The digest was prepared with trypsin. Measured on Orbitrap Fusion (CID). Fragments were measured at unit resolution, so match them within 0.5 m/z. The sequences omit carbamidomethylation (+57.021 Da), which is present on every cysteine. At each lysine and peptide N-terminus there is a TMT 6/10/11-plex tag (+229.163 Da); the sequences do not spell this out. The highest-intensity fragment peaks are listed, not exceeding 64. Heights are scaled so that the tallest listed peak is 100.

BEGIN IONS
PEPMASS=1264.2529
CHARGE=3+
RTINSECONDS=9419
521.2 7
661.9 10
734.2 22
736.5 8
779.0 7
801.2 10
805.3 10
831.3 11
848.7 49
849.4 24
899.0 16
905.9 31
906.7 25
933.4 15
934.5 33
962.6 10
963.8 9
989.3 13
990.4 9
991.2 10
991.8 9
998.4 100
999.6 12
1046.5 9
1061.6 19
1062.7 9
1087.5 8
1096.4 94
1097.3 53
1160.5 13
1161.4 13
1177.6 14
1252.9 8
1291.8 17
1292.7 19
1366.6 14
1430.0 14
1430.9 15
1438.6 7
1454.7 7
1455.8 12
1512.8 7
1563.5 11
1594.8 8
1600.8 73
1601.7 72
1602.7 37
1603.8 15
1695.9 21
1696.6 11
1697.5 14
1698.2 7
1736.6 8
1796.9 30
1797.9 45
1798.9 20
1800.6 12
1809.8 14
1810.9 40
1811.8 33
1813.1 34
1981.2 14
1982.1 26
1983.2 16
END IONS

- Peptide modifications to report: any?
  Yes, namely oxidation on M10.

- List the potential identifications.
  #1 EFVEAQGANM(+15.99)DYPVAIDPSGYMNTNYFQAFR (prob. 99%)

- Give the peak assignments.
  521.2 y4 | 801.2 b12++ | 805.3 b5 | 831.3 y6 | 848.7 y14++ | 899.0 b14++ | 905.9 y15++ | 933.4 b6 | 934.5 b15++ | 962.6 y16++ or a7 | 991.2 b16++ | 998.4 y17++ | 1046.5 y8 | 1061.6 b8 | 1062.7 b8 isotope | 1096.4 y19++ | 1160.5 y9 or b20-H2O++ | 1177.6 y20++ | 1291.8 y10 | 1430.0 y25++ | 1454.7 y11 | 1600.8 b12 | 1601.7 b12 isotope | 1695.9 y14 | 1796.9 b14 | 1810.9 y15 | 1811.8 y15 isotope | 1981.2 b16

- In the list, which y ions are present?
  y4, y6, y8, y10, y11, y14, y15, y17, y19, y20 and y25.